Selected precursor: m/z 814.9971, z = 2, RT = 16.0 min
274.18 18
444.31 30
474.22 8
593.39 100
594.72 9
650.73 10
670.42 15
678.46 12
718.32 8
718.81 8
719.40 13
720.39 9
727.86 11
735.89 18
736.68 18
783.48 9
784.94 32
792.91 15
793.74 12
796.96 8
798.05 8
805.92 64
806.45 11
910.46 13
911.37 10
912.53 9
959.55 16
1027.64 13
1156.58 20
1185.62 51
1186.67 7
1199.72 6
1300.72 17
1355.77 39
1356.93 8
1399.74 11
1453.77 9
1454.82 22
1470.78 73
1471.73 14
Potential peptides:
- [TMT6plex]-VDGTK[TMT6plex]PVAEVR | firm, 99%
Modified residues: a TMT 6/10/11-plex tag on the N-terminus and a TMT 6/10/11-plex tag on K5
Molecular formula: C66[13C]8H127N17[15N]2O21
Calculated monoisotopic mass: 1627.9663 Da
Share of listed intensity explained: 57%
Bonds covered: 7 of 10
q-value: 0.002
Protein: Adenylate kinase (adk, P69442)
Species: Escherichia coli
Assignments: 274.18 = y2, 444.31 = b2, 474.22 = y4, 593.39 = y9^2+, 650.73 = y10^2+, 670.42 = y6, 678.46 = b9^2+, 718.81 = b10-H2O^2+, 727.86 = b10^2+, 805.92 = parent-H2O^2+, 959.55 = b5, 1027.64 = y7, 1185.62 = y9, 1186.67 = y9 iso1, 1300.72 = y10, 1355.77 = b9, 1356.93 = b9 iso1, 1454.82 = b10

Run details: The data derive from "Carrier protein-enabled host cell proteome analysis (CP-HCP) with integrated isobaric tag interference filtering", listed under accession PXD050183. Organism(s): Escherichia coli. Proteins were digested with trypsin. Setup: Orbitrap Fusion, CID. Low-resolution MS/MS; allow 0.5 m/z on fragment masses.